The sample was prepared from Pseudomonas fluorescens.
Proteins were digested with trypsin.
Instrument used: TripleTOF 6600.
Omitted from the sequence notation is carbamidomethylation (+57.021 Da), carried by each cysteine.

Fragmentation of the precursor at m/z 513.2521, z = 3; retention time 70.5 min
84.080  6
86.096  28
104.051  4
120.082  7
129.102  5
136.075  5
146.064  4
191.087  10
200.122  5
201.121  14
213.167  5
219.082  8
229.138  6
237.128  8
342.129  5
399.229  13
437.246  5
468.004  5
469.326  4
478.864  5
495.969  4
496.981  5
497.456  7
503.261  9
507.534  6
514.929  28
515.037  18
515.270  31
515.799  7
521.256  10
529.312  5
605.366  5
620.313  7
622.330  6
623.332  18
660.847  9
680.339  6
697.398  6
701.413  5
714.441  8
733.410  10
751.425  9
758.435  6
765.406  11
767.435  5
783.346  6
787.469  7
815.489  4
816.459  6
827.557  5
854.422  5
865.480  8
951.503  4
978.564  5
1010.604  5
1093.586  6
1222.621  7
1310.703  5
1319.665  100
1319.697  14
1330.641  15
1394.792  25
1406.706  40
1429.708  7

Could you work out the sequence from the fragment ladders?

The precursor at m/z 513.2521 with charge 3+ has a neutral mass of 1536.734 Da.

y ladder (C-terminus first), start = water + proton (19.018):
y? 437.246: +418.228 = a gap, not read here
y? 623.332: +186.086 = W
y? 751.425: +128.093 = K
y? 865.480: +114.055 = N
y? 978.564: +113.084 = L/I
y? 1093.586: +115.022 = D
y? 1222.621: +129.035 = E
y? 1319.665: +97.044 = P
y? 1406.706: +87.041 = S
Delta mass, final y ion to intact peptide (MH+): 131.04 = M

Sequence with mass gaps: MSPEDLNKW<418.228>. Each L may be isoleucine.

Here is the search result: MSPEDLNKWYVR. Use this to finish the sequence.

YVR weighs 418.233, for the gap of 418.228.
Calculated mass 1536.739 Da; observed 1536.734 Da.

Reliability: 0.99
What each peak is: 84.080 [imm(K-NH3)]; 86.096 [imm(L/I)]; 104.051 [imm(M)]; 136.075 [imm(Y)]; 191.087 [a2]; 219.082 [b2]; 342.129 [internal PED]; 437.246 [y3]; 623.332 [y4]; 751.425 [y5]; 865.480 [y6]; 978.564 [y7]; 1093.586 [y8]; 1222.621 [y9]; 1319.665 [y10]; 1406.706 [y11]